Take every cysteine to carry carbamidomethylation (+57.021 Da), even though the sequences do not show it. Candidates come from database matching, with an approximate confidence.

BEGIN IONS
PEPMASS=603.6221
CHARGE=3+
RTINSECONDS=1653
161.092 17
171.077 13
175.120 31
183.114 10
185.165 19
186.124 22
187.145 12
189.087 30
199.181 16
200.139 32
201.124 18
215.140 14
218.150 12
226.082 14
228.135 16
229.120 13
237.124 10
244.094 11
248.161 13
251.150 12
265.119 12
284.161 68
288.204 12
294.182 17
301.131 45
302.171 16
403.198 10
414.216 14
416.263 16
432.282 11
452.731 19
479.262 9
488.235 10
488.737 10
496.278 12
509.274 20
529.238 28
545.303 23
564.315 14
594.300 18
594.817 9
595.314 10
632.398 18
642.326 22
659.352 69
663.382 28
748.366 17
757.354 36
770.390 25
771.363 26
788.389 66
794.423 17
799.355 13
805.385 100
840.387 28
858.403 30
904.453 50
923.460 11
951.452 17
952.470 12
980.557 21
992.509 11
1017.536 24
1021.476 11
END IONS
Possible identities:
1. YHLDLDTYENEQIR, 99%
PTMs: none
Bond coverage: 12 of 13
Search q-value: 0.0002
Observed mass: 1807.844 Da
Residues whose order the peaks leave open: Y1-H2
Fragment annotation:
175.120 → y_1
265.119 → b_4++
288.204 → y_2
301.131 → b_2
414.216 → b_3
416.263 → y_3
479.262 → internal HLDL
529.238 → b_4
545.303 → y_4
642.326 → b_5
659.352 → y_5
757.354 → b_6
770.390 → y_6-H2O
771.363 → y_6-NH3
788.389 → y_6
840.387 → b_7-H2O
858.403 → b_7
951.452 → y_7
1021.476 → b_8
Looks chimeric with: STLVGHDTFTK/2 at m/z 603.31, with b_2 189.087, y_2 248.161, b_3 302.171, y_4 496.278, y_6 748.366, y_7 805.385, y_8 904.453, y_9 1017.536

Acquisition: The sample: organism: Plasmodium falciparum; strain: NF54; extract: streptavidin pull-down of biotinylated proteins; method: nanoLC-MS/MS Orbitrap Exploris 480 DDA positive mode. Enzyme used for proteolysis: trypsin. Fragmentation method: HCD.